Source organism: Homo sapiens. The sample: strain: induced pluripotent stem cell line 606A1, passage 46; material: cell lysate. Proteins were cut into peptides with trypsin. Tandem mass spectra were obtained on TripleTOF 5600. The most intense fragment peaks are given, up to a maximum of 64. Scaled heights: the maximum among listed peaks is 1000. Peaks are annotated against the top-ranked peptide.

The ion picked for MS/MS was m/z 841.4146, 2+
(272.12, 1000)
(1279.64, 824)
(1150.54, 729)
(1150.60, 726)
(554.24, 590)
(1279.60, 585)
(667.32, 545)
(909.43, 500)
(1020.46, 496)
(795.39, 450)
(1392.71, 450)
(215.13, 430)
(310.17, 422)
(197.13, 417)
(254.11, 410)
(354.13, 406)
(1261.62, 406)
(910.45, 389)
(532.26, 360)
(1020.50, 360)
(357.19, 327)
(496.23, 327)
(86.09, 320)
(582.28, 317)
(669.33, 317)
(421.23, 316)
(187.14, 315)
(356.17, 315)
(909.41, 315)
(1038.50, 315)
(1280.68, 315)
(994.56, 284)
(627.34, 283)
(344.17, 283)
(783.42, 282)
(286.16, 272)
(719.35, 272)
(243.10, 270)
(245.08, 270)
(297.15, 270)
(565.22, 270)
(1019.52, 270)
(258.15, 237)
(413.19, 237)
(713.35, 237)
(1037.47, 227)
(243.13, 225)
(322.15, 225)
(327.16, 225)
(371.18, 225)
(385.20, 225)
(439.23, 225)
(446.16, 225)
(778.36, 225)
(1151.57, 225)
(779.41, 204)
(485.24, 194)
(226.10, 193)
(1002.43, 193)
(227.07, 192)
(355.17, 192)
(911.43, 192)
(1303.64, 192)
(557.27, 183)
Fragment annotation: 86.09 (immonium L/I), 272.12 (b3-H2O), 310.17 (y2), 385.20 (b4-H2O), 532.26 (b5), 554.24 (y4), 627.34 (b6-H2O), 667.32 (y5), 778.36 (y6-NH3), 795.39 (y6), 909.43 (y7), 1020.46 (y8-NH3), 1261.62 (y10-H2O), 1279.60 (y10), 1392.71 (y11)
Peptide matches:
  TSTLELQNQLDEYK - near certain, 99%
Modified residues: none
Molecular formula: C72H116N18O28
Theoretical neutral mass: 1680.8206 Da
Matched intensity: 32%
Protein match: Cingulin-like protein 1 (CGNL1, Q0VF96)
Location: 966-979
Order not fixed by the main ion series: T1-T3, L6-Q7, D11-E12, Y13-K14